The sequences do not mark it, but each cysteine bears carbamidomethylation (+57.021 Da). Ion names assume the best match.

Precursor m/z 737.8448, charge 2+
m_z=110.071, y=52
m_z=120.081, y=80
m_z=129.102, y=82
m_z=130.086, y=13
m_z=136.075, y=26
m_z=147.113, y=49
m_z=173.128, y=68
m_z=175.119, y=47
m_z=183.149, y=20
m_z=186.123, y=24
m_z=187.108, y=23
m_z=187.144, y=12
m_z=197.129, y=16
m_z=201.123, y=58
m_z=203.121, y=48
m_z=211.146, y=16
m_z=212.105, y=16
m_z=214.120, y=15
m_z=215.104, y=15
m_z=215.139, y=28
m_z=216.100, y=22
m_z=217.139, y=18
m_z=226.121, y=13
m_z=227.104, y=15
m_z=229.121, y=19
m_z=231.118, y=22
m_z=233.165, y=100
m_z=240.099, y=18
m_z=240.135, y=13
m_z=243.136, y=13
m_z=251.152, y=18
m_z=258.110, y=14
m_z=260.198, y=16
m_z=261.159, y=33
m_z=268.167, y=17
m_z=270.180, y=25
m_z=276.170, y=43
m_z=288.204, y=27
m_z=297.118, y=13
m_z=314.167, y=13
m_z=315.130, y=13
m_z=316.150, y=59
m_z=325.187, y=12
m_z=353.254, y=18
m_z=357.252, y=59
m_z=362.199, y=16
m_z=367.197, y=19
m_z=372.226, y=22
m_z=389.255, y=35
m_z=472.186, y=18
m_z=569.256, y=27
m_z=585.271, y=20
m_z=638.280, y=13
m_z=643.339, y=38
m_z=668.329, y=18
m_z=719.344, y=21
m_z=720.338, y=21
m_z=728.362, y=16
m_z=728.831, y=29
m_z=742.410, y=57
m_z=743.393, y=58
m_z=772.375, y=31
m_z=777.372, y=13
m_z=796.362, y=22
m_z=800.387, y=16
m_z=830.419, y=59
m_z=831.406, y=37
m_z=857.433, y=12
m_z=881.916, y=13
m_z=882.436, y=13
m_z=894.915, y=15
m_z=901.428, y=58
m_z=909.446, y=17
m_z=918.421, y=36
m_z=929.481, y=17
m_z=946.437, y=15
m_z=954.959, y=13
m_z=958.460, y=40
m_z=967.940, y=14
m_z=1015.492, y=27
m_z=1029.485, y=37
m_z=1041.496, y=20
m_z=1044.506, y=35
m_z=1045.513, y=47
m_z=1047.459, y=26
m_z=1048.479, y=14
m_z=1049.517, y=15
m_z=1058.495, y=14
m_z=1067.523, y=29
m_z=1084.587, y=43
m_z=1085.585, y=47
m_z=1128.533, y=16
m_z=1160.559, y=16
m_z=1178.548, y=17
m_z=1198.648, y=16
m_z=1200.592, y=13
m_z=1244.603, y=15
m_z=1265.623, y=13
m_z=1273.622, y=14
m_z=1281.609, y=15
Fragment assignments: {"y1 +K": 147.113, "y3 +NT": 362.199, "y7": 800.387, "y8 +T": 901.428, "y9 +G": 958.460, "y10 +A": 1029.485, "y12 +SQ": 1244.603, "b2 +MV": 231.118, "y1-H2O": 129.102, "y1-NH3": 130.086, "a2": 203.121, "precursor-H2O++": 728.831, "Imm-F": 120.081}
Shortlist: {"MVSQAGTGFSFNTK": "fairly confident, 85%", "other": "doubtful, 15%"}
PTMs: none
Calculated monoisotopic mass: 1473.6922 Da
Mass error: -11.6 ppm
Residues the ladder does not order: M1-V2, S3-Q4, G8-F11, N12-T13

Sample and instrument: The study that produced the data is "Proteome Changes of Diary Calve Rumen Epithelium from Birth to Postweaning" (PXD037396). The sample material stems from Bos taurus. Sample conditions: strain: Holstein; material: rumen epithelium. Enzymatic digestion was performed using trypsin. Instrument: Q Exactive HF; fragmentation: HCD.